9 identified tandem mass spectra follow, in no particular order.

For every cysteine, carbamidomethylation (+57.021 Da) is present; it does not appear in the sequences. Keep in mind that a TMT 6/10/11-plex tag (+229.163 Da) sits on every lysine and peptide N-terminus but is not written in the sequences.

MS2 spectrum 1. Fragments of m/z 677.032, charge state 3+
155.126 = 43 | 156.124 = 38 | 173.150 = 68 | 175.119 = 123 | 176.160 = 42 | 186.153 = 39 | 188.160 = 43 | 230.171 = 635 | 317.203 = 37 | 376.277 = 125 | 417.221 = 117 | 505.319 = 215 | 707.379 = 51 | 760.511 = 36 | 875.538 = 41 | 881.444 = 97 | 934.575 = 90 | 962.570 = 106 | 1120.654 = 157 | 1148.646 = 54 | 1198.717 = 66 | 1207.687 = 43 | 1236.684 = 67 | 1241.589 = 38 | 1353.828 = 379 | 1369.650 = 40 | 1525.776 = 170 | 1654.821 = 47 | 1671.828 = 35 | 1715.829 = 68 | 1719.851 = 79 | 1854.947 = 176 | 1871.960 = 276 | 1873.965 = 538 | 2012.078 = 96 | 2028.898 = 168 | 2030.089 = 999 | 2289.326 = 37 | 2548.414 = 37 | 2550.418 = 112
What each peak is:
230.171: intact tag
317.203: b1
376.277: y1
505.319: y2
707.379: y4
760.511: a3
875.538: b4
881.444: y6
934.575: a5
962.570: b5
1120.654: a6
1148.646: b6
1241.589: y9
First choice: SNKSSWSSSDEK 90%
Modifications: only the fixed ones
Formula: C78[13C]12H144N19[15N]3O30
Backbone bonds with an ion: 8 of 11
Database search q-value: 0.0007
Observed mass: 2028.074 Da
Order not shown by the fragments: N2-K3, S9-D10

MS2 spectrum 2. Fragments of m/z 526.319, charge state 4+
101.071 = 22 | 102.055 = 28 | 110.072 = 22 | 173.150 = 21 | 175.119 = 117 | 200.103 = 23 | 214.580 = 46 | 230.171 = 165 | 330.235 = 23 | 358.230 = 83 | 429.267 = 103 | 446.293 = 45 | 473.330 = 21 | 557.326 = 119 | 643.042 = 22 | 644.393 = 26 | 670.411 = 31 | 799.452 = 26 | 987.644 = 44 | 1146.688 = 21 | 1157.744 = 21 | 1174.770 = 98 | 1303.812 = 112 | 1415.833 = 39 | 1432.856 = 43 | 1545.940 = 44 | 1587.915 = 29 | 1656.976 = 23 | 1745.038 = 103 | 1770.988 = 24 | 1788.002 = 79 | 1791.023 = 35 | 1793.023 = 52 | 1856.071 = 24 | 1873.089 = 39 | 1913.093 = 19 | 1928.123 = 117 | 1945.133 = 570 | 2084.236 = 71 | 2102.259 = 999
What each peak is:
101.071: imm Q
102.055: imm E
175.119: y1
230.171: intact tag
330.235: a1
358.230: b1
429.267: b2
557.326: b3
644.393: y3-NH3
670.411: b4
799.452: b5
1157.744: y6-NH3
1174.770: y6
1303.812: y7
1415.833: y8-NH3
1432.856: y8
1545.940: y9
1656.976: y10-NH3
1745.038: y11
2102.259: precursor
First choice: QAQLEEGKVKER 99%
Modifications: only the fixed ones
Formula: C83[13C]12H163N22[15N]3O27
Backbone bonds with an ion: 7 of 11
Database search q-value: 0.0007
Observed mass: 2101.247 Da
Order not shown by the fragments: G7-E11

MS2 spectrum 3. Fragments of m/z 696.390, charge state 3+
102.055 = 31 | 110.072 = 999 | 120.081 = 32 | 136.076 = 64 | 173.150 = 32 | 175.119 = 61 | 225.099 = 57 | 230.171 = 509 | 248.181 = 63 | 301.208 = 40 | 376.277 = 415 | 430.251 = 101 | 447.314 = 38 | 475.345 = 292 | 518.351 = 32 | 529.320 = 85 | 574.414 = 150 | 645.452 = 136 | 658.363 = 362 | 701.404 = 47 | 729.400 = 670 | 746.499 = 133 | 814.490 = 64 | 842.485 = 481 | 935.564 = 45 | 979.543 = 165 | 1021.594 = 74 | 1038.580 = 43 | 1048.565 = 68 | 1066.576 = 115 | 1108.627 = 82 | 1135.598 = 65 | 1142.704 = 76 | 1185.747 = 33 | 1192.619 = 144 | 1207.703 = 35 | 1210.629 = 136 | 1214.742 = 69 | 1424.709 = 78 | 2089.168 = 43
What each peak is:
102.055: imm E
110.072: imm H
225.099: int. HS
230.171: intact tag
301.208: b1
376.277: y1
430.251: b2
475.345: y2
529.320: b3
574.414: y3
645.452: y4
658.363: b4
701.404: a5
729.400: b5
746.499: y5
814.490: a6
842.485: b6
979.543: b7
1021.594: y8
1038.580: a8
1048.565: b8-H2O
1066.576: b8
1108.627: y9
1135.598: b9-H2O
1192.619: b10-H2O
1210.629: b10
1424.709: b12-H2O
First choice: AEVEALHSSGMTAVVK 99%
Modifications: only the fixed ones
Formula: C85[13C]8H157N21[15N]2O28S
Backbone bonds with an ion: 14 of 15
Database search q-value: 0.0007
Observed mass: 2086.148 Da
Order not shown by the fragments: S9-G10

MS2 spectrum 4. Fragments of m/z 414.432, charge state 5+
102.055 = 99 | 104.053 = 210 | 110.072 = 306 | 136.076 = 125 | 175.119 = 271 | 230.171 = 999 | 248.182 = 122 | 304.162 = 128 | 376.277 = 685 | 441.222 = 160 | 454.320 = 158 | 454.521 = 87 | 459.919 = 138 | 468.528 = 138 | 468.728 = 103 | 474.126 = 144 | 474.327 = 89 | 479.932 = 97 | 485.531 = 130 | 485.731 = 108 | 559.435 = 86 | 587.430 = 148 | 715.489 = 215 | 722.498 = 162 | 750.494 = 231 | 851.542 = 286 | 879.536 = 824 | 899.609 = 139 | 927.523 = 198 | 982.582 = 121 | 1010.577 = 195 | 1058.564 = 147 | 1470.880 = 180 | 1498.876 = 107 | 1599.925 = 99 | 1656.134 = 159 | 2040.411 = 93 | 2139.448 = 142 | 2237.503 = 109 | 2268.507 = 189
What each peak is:
102.055: imm E
104.053: imm M
110.072: imm H
136.076: imm Y
175.119: y1
230.171: intact tag
304.162: y2
441.222: y3
559.435: a1
587.430: b1
722.498: a2
750.494: b2
851.542: a3
879.536: b3
927.523: y5
982.582: a4
1010.577: b4
1058.564: y6
1470.880: a6
1498.876: b6
First choice: KYEMMKEHER 99%
Modifications: only the fixed ones
Formula: C82[13C]12H153N20[15N]3O24S2
Backbone bonds with an ion: 9 of 9
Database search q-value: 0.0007
Observed mass: 2067.124 Da
Order not shown by the fragments: none

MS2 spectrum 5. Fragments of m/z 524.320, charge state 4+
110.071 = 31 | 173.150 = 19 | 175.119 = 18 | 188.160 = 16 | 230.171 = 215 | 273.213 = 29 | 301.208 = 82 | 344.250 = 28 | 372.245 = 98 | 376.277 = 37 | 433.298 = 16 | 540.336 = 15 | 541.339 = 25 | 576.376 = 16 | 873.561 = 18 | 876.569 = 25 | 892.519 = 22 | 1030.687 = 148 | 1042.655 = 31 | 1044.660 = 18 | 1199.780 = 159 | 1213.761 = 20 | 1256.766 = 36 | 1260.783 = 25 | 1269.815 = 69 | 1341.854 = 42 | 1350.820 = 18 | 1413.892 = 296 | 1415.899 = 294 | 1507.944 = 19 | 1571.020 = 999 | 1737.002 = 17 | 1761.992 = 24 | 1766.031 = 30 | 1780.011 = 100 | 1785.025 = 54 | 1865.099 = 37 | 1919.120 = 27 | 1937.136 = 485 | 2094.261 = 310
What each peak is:
230.171: intact tag
376.277: y1
433.298: y2
1507.944: y8
1766.031: y10
2094.261: precursor
First choice: VEESGSKKEGK 90%
Modifications: only the fixed ones
Formula: C80[13C]16H164N18[15N]4O28
Backbone bonds with an ion: 4 of 10
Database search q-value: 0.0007
Observed mass: 2093.251 Da
Order not shown by the fragments: S4-E9

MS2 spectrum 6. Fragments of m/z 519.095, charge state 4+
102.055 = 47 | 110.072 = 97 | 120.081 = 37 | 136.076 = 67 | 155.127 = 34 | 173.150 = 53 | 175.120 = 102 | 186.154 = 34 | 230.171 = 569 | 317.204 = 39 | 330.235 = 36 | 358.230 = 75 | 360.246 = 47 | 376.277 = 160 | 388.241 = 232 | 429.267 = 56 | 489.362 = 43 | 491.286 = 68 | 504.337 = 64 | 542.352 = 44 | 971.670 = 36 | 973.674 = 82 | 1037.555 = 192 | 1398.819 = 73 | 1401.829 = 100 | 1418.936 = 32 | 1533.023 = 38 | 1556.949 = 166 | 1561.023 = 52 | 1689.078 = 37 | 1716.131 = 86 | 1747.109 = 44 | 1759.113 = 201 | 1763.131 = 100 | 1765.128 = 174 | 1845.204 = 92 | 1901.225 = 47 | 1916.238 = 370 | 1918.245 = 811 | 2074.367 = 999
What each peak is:
102.055: imm E
230.171: intact tag
330.235: a1
358.230: b1
376.277: y1
429.267: b2
504.337: y2
542.352: b3
1418.936: y6
1716.131: y9
First choice: QALLAKKEQK 90%
Modifications: only the fixed ones
Formula: C83[13C]16H173N19[15N]4O23
Backbone bonds with an ion: 6 of 9
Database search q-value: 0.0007
Observed mass: 2072.351 Da
Order not shown by the fragments: A5-E8

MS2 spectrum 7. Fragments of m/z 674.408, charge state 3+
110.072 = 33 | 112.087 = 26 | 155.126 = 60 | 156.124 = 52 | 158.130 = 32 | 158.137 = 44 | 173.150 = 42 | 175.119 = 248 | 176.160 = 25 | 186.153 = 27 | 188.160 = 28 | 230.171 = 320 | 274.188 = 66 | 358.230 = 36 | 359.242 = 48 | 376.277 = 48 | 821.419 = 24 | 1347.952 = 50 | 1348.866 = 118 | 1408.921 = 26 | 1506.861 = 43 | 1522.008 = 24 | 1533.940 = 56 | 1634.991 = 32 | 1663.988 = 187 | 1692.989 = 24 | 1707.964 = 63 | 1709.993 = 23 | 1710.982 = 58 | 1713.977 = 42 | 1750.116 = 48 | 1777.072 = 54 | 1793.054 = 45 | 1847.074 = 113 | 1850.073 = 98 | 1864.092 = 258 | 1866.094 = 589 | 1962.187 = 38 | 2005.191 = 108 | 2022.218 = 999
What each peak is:
112.087: imm R-NH3
175.119: y1
230.171: intact tag
358.230: b1
359.242: y3
821.419: y7
1533.940: b7
1663.988: y10
First choice: QQKKFGEEIAR 99%
Modifications: only the fixed ones
Formula: C82[13C]12H156N21[15N]3O24
Backbone bonds with an ion: 5 of 10
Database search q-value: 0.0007
Observed mass: 2020.202 Da
Order not shown by the fragments: Q2-K4, F5-E7, I9-A10

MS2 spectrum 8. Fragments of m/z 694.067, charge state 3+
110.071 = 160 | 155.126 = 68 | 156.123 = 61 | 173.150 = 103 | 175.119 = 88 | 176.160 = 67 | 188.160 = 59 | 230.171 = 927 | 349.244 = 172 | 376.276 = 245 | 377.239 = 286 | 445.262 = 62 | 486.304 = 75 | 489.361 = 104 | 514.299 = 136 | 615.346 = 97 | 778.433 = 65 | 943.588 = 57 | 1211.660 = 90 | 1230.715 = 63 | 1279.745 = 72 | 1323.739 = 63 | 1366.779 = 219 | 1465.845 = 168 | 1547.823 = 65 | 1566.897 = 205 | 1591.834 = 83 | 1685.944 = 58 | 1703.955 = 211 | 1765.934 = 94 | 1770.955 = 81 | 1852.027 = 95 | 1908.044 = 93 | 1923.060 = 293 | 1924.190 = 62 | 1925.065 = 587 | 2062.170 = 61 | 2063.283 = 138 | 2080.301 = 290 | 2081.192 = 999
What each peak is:
110.071: imm H
230.171: intact tag
349.244: a1
376.276: y1
377.239: b1
486.304: a2
489.361: y2
514.299: b2
615.346: b3
778.433: y4
1279.745: y7
1366.779: y8
1465.845: y9
1566.897: y10
1591.834: b10
1685.944: y11-H2O
1703.955: y11
First choice: FHTVSGSKCEIK 99%
Modifications: only the fixed ones
Formula: C84[13C]12H157N20[15N]3O25S
Backbone bonds with an ion: 8 of 11
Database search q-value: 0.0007
Observed mass: 2079.179 Da
Order not shown by the fragments: G6-K8, C9-E10

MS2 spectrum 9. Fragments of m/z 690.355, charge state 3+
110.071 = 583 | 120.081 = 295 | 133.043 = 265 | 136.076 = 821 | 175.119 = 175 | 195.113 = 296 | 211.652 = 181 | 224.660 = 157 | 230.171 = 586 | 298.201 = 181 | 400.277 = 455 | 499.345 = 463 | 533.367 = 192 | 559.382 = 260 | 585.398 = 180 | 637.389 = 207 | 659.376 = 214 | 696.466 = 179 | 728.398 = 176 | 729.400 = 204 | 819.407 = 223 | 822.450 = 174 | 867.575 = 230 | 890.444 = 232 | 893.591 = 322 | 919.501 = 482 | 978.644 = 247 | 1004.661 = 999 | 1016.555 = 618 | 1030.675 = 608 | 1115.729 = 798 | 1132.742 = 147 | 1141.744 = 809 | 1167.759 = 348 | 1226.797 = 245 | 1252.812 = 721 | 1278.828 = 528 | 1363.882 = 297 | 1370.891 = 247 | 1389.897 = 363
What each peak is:
120.081: imm F
133.043: imm C(cam)
136.076: imm Y
175.119: y1
230.171: intact tag
400.277: b2
499.345: b3
659.376: b4
819.407: b5
822.450: y8
890.444: b6
919.501: y9
1016.555: y10
First choice: GLVCCAYPPGAFVSVSR 99%
Modifications: only the fixed ones
Formula: C89[13C]4H146N23[15N]O25S2
Backbone bonds with an ion: 9 of 16
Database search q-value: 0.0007
Observed mass: 2068.043 Da
Order not shown by the fragments: G1-L2, G10-S16

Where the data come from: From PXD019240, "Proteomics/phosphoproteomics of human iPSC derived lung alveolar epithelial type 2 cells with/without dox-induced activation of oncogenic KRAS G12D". Taxonomy: Homo sapiens. The proteins had been digested by trypsin. The mass spectrometer used for acquisition was Q Exactive HF-X. Multiply charged fragments may be listed at their singly charged m/z, since the data were charge-deconvoluted.